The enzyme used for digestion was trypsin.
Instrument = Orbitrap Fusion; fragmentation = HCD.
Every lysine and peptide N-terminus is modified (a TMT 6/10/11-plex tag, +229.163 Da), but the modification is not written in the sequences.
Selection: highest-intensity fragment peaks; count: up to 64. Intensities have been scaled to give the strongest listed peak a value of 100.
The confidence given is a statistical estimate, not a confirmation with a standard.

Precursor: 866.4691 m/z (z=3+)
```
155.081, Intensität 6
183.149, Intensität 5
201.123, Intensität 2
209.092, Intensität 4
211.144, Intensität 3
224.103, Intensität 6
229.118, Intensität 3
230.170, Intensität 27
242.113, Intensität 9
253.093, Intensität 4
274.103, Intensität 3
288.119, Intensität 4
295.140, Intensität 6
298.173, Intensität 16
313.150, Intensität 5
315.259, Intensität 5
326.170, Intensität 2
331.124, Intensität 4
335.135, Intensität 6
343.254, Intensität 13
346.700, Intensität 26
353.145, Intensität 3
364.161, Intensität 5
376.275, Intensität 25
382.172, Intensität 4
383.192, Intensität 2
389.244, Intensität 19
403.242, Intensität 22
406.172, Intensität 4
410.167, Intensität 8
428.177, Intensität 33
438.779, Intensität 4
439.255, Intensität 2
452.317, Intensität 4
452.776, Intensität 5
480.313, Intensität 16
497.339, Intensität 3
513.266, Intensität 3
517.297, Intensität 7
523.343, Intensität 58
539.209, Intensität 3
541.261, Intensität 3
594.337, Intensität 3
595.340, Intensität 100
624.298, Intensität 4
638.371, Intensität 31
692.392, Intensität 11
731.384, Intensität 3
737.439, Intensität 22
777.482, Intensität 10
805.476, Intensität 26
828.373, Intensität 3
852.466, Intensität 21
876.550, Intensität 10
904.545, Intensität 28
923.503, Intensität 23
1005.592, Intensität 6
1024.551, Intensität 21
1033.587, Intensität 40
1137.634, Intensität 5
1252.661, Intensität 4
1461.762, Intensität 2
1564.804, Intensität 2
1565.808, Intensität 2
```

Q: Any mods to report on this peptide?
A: None.

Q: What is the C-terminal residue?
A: K = lysine.

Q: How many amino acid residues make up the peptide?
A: The peptide has 20 residues.

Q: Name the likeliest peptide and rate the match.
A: LHDPLVEPGSADLTADVDFK, probability 0.99

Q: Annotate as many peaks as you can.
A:
* 376.275 = y1
* 523.343 = y2
* 638.371 = y3
* 737.439 = y4
* 852.466 = y5
* 923.503 = y6
* 1024.551 = y7
* 1137.634 = y8
* 1252.661 = y9
* 1564.804 = y13
* 343.254 = b1
* 480.313 = b2
* 595.340 = b3
* 298.173 = b3 2+
* 692.392 = b4
* 346.700 = b4 2+
* 805.476 = b5
* 403.242 = b5 2+
* 904.545 = b6
* 452.776 = b6 2+
* 1033.587 = b7
* 517.297 = b7 2+
* 594.337 = b9 2+
* 315.259 = a1
* 452.317 = a2
* 777.482 = a5
* 876.550 = a6
* 1005.592 = a7
* 155.081 = PG internal
* 183.149 = PL-CO internal
* 201.123 = VE-CO internal
* 211.144 = PL internal
* 224.103 = PGS-H2O internal
* 229.118 = VE internal
* 242.113 = PGS internal
* 253.093 = HD internal
* 274.103 = SAD internal
* 288.119 = TAD internal
* 313.150 = PGSA internal
* 326.170 = DPL internal
* 331.124 = GSAD internal
* 383.192 = VEPG internal
* 428.177 = PGSAD internal
* 439.255 = PLVE internal
* 541.261 = PGSADL internal
* 230.170 = tag ion
* 1565.808 = y13 iso1

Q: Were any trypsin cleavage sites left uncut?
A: Count: 0.